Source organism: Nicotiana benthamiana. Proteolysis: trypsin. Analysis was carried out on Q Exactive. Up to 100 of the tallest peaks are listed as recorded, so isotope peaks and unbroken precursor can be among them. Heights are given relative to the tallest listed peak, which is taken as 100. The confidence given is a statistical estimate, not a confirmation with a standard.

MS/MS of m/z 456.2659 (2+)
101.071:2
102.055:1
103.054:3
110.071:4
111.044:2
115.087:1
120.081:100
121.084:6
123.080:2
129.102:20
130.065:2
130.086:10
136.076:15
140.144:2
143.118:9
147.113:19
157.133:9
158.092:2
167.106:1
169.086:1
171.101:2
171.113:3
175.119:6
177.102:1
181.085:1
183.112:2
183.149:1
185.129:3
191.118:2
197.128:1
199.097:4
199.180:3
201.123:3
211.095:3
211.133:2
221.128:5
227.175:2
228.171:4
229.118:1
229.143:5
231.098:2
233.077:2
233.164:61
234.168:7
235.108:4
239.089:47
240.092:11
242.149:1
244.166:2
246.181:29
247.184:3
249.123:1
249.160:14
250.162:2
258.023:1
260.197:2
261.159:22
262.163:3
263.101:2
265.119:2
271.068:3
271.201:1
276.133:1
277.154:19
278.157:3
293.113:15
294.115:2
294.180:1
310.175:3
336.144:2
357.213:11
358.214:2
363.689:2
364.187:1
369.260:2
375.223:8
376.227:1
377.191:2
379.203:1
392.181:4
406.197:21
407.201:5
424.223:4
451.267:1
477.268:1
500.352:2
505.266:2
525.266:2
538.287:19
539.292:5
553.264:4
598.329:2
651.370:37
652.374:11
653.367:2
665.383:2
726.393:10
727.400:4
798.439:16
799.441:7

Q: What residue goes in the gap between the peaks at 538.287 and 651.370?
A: Subtraction gives 113.083, which matches the residue mass of leucine or isoleucine (L/I) (113.084).

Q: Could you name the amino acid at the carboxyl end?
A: Lysine (K)

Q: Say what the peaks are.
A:
- y(1), 147.113
- y(2), 246.181
- y(3), 375.223
- y(4), 538.287
- y(5), 651.370
- y(6), 798.439
- b(2), 261.159
- y(1)-H2O, 129.102
- y(1)-NH3, 130.086
- y(2)-H2O, 228.171
- y(3)-H2O, 357.213
- a(2), 233.164
- internal-EV-CO, 201.123
- internal-EV, 229.118
- internal-LY-CO, 249.160
- internal-YE-CO, 265.119
- internal-LY, 277.154
- internal-YE, 293.113
- internal-YEV, 392.181
- internal-LYE, 406.197
- internal-FLY, 424.223
- internal-LYEV, 505.266
- internal-FLYE, 553.264
- imm(E), 102.055
- imm(F), 120.081
- imm(Y), 136.076
- imm(F) M+1, 121.084
- a(2) M+1, 234.168
- y(2) M+1, 247.184
- internal-LY-CO M+1, 250.162
- b(2) M+1, 262.163
- internal-LY M+1, 278.157
- internal-YE M+1, 294.115
- y(3)-H2O M+1, 358.214
- y(3) M+1, 376.227
- internal-LYE M+1, 407.201
- y(4) M+1, 539.292
- y(5) M+1, 652.374
- y(6) M+1, 799.441

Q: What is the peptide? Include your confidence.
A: {"LFLYEVK": "99%"}

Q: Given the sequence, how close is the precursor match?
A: With a calculated m/z of 456.2655, the error comes to +0.9 ppm.